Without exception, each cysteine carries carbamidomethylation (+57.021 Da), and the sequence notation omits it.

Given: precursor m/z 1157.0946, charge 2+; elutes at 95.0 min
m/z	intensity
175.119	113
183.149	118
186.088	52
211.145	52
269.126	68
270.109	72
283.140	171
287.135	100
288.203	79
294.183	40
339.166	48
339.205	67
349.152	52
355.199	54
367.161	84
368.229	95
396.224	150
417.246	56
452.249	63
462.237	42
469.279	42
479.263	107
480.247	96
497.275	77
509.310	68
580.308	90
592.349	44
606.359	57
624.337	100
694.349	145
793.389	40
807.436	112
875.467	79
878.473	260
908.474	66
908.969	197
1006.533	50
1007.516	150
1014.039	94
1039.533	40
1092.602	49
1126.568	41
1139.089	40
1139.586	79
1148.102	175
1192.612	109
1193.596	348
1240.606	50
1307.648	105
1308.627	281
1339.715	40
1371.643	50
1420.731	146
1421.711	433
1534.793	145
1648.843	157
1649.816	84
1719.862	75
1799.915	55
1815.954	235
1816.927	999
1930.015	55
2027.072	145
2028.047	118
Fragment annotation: y15 = 1816.927; y11 = 1421.711; y9 = 1193.596; y10 = 1308.627; y7 = 878.473; y15++ = 908.969; precursor-H2O++ = 1148.102; int(PAN) = 283.140; y13 = 1648.843; int(LPAN) = 396.224; y8 = 1007.516; y12 = 1534.793; y5 = 694.349; y17 = 2027.072; int(PL-CO) = 183.149; y1 = 175.119; y6 = 807.436; b5-H2O = 479.263; int(PANILD) = 624.337; b3 = 287.135; b5-NH3 = 480.247; y17++ = 1014.039; y4 = 580.308; b4-NH3 = 367.161; y2 = 288.203; b9-NH3 = 875.467; b5 = 497.275; y14 = 1719.862; b3-NH3 = 270.109; b3-H2O = 269.126; int(PANIL) = 509.310; int(PLPANI) = 606.359; y3 = 417.246; y16 = 1930.015; y15-NH3 = 1799.915; b2 = 186.088; int(PL) = 211.145; int(ALNY) = 462.237; a5 = 469.279
Best match: QGTPLPANILDWQ(+0.98)ALNYEIR
Chance of being right: 99%
Modified residues: deamidation on Q13 | Elemental formula: C105H161N27O32 | Precursor error: -2.4 ppm | Share of listed intensity explained: 76% | Neutral mass: 2312.175 Da | Order taken from the database: Q1-G2

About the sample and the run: Organism of origin: Homo sapiens. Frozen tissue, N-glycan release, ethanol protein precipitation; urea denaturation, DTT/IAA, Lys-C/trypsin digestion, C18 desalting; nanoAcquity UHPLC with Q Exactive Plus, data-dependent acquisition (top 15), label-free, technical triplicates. Experimental condition: material: lung tissue; clinical group: adjacent non-malignant lung tissue; method: nanoLC-MS/MS, Q Exactive Plus, data-dependent, label-free. Ions fragmented via HCD.